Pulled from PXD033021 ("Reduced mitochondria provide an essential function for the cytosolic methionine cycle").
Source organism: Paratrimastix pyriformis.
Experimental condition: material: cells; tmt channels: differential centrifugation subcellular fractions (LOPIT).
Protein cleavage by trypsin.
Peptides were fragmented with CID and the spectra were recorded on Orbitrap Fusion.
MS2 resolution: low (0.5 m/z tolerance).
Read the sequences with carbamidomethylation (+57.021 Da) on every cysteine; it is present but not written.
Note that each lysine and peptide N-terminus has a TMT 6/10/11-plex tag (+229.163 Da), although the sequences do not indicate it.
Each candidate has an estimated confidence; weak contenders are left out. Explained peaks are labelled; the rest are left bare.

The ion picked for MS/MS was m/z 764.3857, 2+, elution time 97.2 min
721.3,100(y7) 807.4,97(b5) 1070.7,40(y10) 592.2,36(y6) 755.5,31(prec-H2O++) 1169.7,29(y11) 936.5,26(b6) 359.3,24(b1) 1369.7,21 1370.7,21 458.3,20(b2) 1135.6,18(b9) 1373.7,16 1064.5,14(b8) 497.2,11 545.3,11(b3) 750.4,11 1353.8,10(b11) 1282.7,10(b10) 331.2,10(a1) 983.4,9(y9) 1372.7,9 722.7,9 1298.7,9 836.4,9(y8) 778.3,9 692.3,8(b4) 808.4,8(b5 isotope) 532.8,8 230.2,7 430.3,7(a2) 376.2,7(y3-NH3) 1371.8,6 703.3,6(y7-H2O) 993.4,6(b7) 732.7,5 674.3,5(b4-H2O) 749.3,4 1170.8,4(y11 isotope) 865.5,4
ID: EVSFDEGAAFAR [almost certain, 99%]
Modifications: only the fixed ones; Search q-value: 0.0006; Protein's organism: Paratrimastix pyriformis; Neutral mass: 1526.757 Da; Residues whose order the peaks leave open: none